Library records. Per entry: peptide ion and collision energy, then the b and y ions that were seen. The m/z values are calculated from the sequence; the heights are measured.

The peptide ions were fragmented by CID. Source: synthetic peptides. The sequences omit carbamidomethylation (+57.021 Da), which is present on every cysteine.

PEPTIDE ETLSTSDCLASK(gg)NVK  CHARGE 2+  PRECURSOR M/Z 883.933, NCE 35
344.182  4 <b_3>
360.224  20 <y_3>
431.214  6 <b_4>
517.277  2 <y_8²⁺>
532.261  4 <b_5>
574.790  4 <y_9²⁺>
602.362  26 <y_4>
618.306  10 <y_10²⁺>
619.293  3 <b_6>
668.830  18 <y_11²⁺>
689.394  100 <y_5>
704.325  1 <b_12²⁺>
712.346  53 <y_12²⁺>
734.320  16 <b_7>
760.431  77 <y_6>
761.346  21 <b_13²⁺>
768.888  53 <y_13²⁺>
810.880  12 <b_14²⁺>
819.412  17 <y_14²⁺>
873.515  21 <y_7>
894.351  3 <b_8>
1007.435  7 <b_9>
1033.546  56 <y_8>
1078.472  11 <b_10>
1148.573  41 <y_9>
1165.504  2 <b_11>
1235.605  60 <y_10>
1336.653  27 <y_11>
1407.642  9 <b_12>
1423.685  18 <y_12>
1521.685  5 <b_13>
1620.753  5 <b_14>

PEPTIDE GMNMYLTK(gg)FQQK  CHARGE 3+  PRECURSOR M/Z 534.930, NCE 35
189.069  6 <b_2>
275.171  1 <y_2>
303.112  3 <b_3>
396.722  8 <y_5²⁺>
403.230  2 <y_3>
434.153  2 <b_4>
447.246  13 <y_6²⁺>
503.788  10 <y_7²⁺>
527.246  3 <b_8²⁺>
550.298  8 <y_4>
585.319  12 <y_8²⁺>
597.216  2 <b_5>
650.840  14 <y_9²⁺>
664.810  2 <b_10²⁺>
707.861  100 <y_10²⁺>
710.300  3 <b_6>
728.839  2 <b_11²⁺>
811.348  1 <b_7>
893.484  1 <y_6>

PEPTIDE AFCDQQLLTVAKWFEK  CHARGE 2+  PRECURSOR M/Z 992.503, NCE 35
379.143  6 <b_3>
423.224  28 <y_3>
494.170  9 <b_4>
609.303  64 <y_4>
622.229  11 <b_5>
681.893  2 <y_11²⁺>
737.398  92 <y_5>
745.922  49 <y_12²⁺>
750.288  15 <b_6>
781.395  4 <b_13²⁺>
803.435  13 <y_13²⁺>
808.435  100 <y_6>
854.929  4 <b_14²⁺>
863.372  32 <b_7>
883.451  87 <y_14²⁺>
907.504  47 <y_7>
919.451  6 <b_15²⁺>
956.985  15 <y_15²⁺>
976.456  30 <b_8>
1008.551  94 <y_8>
1077.503  13 <b_9>
1121.635  83 <y_9>
1176.572  9 <b_10>
1234.719  55 <y_10>
1247.609  9 <b_11>
1362.778  26 <y_11>
1375.704  4 <b_12>
1490.837  17 <y_12>
1561.783  23 <b_13>
1605.864  13 <y_13>
1708.852  13 <b_14>
1765.894  2 <y_14>
1837.894  6 <b_15>

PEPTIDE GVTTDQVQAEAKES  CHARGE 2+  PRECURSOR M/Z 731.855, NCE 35
363.187  23 <y_3>
434.225  36 <y_4>
552.762  9 <y_10²⁺>
563.267  18 <y_5>
602.278  14 <b_6>
603.286  18 <y_11²⁺>
614.812  14 <b_12²⁺>
634.304  36 <y_6>
653.810  50 <y_12²⁺>
679.333  100 <b_13²⁺>
701.346  32 <b_7>
703.344  14 <y_13²⁺>
762.363  23 <y_7>
829.405  23 <b_8>
861.431  9 <y_8>
900.442  23 <b_9>
989.490  14 <y_9>
1029.485  41 <b_10>
1100.522  45 <b_11>
1104.517  14 <y_10>
1205.564  9 <y_11>
1228.617  23 <b_12>

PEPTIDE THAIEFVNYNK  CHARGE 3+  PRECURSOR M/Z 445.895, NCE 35
261.156  4 <y_2>
269.635  11 <y_4²⁺>
276.642  8 <b_5²⁺>
310.151  4 <b_3>
319.169  20 <y_5²⁺>
350.177  16 <b_6²⁺>
392.703  25 <y_6²⁺>
399.711  75 <b_7²⁺>
423.235  5 <b_4>
424.219  17 <y_3>
456.732  9 <b_8²⁺>
538.262  100 <y_4>
552.278  20 <b_5>
595.285  3 <b_10²⁺>
637.330  14 <y_5>
699.346  41 <b_6>
784.399  6 <y_6>
798.414  6 <b_7>

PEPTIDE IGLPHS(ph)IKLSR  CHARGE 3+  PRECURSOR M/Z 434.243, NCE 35
171.113  8 <b_2>
252.169  2 <y_4²⁺>
262.151  1 <y_2>
284.197  8 <b_3>
308.711  4 <y_5²⁺>
343.157  3 <b_6²⁺>
375.235  5 <y_3>
381.250  1 <b_4>
392.210  4 <y_6²⁺>
460.739  51 <y_7²⁺>
463.747  1 <b_8²⁺>
503.330  2 <y_4>
509.266  100 <y_8²⁺>
518.309  3 <b_5>
520.289  3 <b_9²⁺>
565.808  12 <y_9²⁺>
594.318  50 <y_10²⁺>
685.307  2 <b_6>
783.412  1 <y_6>

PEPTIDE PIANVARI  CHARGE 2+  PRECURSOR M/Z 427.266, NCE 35
211.144  28 <b_2>
282.181  9 <b_3>
288.203  3 <y_2>
322.198  2 <y_6²⁺>
359.240  20 <y_3>
361.719  16 <b_7²⁺>
378.740  3 <y_7²⁺>
396.224  5 <b_4>
458.309  11 <y_4>
495.293  5 <b_5>
572.352  17 <y_5>
643.389  100 <y_6>
756.473  8 <y_7>

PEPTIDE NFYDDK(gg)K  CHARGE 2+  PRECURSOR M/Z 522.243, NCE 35
262.119  24 <b_2>
389.251  25 <y_2>
391.688  1 <y_5²⁺>
425.182  14 <b_3>
465.222  23 <y_6²⁺>
504.278  15 <y_3>
540.209  2 <b_4>
619.305  24 <y_4>
655.236  13 <b_5>
782.368  100 <y_5>
897.374  2 <b_6>
929.436  2 <y_6>

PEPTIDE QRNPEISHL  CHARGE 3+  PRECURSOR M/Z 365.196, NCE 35
132.102  4 <y_1>
235.142  4 <y_4²⁺>
285.167  4 <b_2>
299.663  27 <y_5²⁺>
313.156  77 <b_5²⁺>
348.190  88 <y_6²⁺>
356.193  62 <y_3>
399.210  27 <b_3>
469.277  100 <y_4>
481.744  12 <b_8²⁺>
483.262  4 <y_8²⁺>
598.320  4 <y_5>
625.305  4 <b_5>

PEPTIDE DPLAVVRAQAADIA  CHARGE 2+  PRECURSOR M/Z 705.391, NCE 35
318.166  3 <y_3>
326.171  2 <b_3>
389.203  3 <y_4>
397.208  4 <b_4>
460.240  8 <y_5>
475.775  2 <b_9²⁺>
496.277  6 <b_5>
511.293  5 <b_10²⁺>
546.812  9 <b_11²⁺>
588.299  16 <y_6>
595.345  6 <b_6>
599.351  3 <y_12²⁺>
604.325  80 <b_12²⁺>
647.878  4 <y_13²⁺>
659.336  7 <y_7>
660.867  100 <b_13²⁺>
751.446  7 <b_7>
815.437  5 <y_8>
822.483  5 <b_8>
914.505  6 <y_9>
950.542  24 <b_9>
1013.574  4 <y_10>
1021.579  13 <b_10>
1084.611  2 <y_11>
1092.616  19 <b_11>
1197.695  5 <y_12>
1207.643  19 <b_12>

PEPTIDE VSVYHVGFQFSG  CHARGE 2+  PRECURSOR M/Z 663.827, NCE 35
286.176  3 <b_3>
310.140  24 <y_3>
438.198  15 <y_4>
439.711  11 <y_8²⁺>
445.232  2 <b_8²⁺>
449.239  4 <b_4>
509.261  16 <b_9²⁺>
521.243  2 <y_9²⁺>
570.777  40 <y_10²⁺>
582.795  89 <b_10²⁺>
585.267  10 <y_5>
586.298  23 <b_5>
614.293  11 <y_11²⁺>
626.311  83 <b_11²⁺>
642.288  13 <y_6>
685.367  34 <b_6>
741.357  20 <y_7>
742.388  26 <b_7>
878.416  26 <y_8>
889.457  47 <b_8>
1017.515  100 <b_9>
1041.479  29 <y_9>
1140.547  17 <y_10>
1164.584  38 <b_10>
1227.579  5 <y_11>

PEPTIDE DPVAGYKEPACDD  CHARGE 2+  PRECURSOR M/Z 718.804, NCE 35
213.087  2 <b_2>
249.072  4 <y_2>
312.155  22 <b_3>
366.190  2 <b_7²⁺>
383.193  37 <b_4>
409.102  15 <y_3>
417.669  2 <y_7²⁺>
430.711  2 <b_8²⁺>
440.214  18 <b_5>
479.237  2 <b_9²⁺>
480.139  2 <y_4>
514.756  3 <b_10²⁺>
527.711  2 <y_9²⁺>
563.229  3 <y_10²⁺>
577.192  79 <y_5>
594.771  45 <b_11²⁺>
603.277  35 <b_6>
612.764  13 <y_11²⁺>
652.285  61 <b_12²⁺>
661.290  19 <y_12²⁺>
706.235  18 <y_6>
731.372  8 <b_7>
834.330  37 <y_7>
860.415  67 <b_8>
957.468  2 <b_9>
997.393  33 <y_8>
1028.505  30 <b_10>
1054.415  100 <y_9>
1125.452  57 <y_10>
1188.535  15 <b_11>
1224.520  6 <y_11>